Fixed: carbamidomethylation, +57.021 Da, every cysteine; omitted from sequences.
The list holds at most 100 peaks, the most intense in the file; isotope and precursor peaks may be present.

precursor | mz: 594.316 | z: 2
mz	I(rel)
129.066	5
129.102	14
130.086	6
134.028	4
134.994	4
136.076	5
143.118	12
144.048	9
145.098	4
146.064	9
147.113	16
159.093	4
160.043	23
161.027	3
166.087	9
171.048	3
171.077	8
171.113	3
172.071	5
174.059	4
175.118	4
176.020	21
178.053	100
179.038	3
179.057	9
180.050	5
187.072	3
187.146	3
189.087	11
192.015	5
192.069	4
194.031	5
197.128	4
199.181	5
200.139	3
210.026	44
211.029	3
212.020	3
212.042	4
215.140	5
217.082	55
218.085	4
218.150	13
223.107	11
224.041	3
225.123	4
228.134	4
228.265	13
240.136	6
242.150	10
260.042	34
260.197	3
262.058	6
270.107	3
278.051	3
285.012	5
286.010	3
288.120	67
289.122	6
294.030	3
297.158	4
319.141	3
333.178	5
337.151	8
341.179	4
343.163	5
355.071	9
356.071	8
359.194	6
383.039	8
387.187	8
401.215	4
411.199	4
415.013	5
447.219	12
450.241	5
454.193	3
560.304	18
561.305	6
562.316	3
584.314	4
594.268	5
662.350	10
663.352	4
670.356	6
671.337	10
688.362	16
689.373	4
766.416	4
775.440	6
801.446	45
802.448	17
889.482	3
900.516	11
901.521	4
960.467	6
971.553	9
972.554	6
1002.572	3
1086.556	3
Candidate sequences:
1. TDAVLQLNDAK - firm
Formula: C50H86N14O19
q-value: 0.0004
From protein: Apolipophorins (DBV15_00558, A0A4S2KSG0)
Residues: 1916-1926
Order not fixed by the main ion series: T1-D2
Identified fragments:
  147.113 y1 +K
  218.150 y2 +A
  333.178 y3 +D
  447.219 y4 +N
  560.304 y5 +L
  688.362 y6 +Q
  801.446 y7 +L
  900.516 y8 +V
  971.553 y9 +A
  217.082 b2 +TD
  288.120 b3 +A
  387.187 b4 +V
  129.102 y1-H2O
  130.086 y1-NH3
  200.139 y2-H2O
  670.356 y6-H2O
  671.337 y6-NH3
  270.107 b3-H2O
  189.087 a2
  359.194 a4
  343.163 int(LND)
  218.085 b2 iso1
  289.122 b3 iso1
  561.305 y5 iso1
  802.448 y7 iso1
  901.521 y8 iso1
  972.554 y9 iso1

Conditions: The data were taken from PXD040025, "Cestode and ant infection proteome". The analysed material came from Temnothorax nylanderi. Digest: trypsin. MS instrument: Q Exactive HF | fragmentation: HCD.